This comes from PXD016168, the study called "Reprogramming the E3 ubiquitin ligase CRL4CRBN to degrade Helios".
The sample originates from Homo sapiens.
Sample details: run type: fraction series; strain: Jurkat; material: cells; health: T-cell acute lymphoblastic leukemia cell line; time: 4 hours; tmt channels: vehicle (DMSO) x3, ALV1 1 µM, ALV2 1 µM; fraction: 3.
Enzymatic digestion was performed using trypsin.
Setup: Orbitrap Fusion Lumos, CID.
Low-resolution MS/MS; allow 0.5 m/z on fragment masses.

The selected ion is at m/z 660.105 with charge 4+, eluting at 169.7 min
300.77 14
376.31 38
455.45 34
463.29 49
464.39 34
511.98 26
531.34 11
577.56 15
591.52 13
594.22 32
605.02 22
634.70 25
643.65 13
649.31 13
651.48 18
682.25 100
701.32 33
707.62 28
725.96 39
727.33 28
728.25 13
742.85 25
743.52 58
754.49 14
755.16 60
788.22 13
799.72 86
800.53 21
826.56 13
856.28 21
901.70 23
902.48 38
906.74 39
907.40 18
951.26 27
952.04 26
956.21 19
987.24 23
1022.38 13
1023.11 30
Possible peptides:
- [+229.1629]-DWPVVTLIAEDDRHYNIPVR, probability 0.90
Share of listed intensity explained: 30%
From protein: Ubiquitin thioesterase otulin (OTULIN, Q96BN8)
Protein positions: 326-345
Organism: Homo sapiens
Neutral mass: 2636.391 Da
Matched peaks:
y11++	707.62
y12++	742.85
y13++	799.72
y14++	856.28
y15++	906.74
y15+++	605.02
y16++	956.21
b2+	531.34
b4+	727.33
b5+	826.56
b11-H2O++	725.96
b4+ isotope	728.25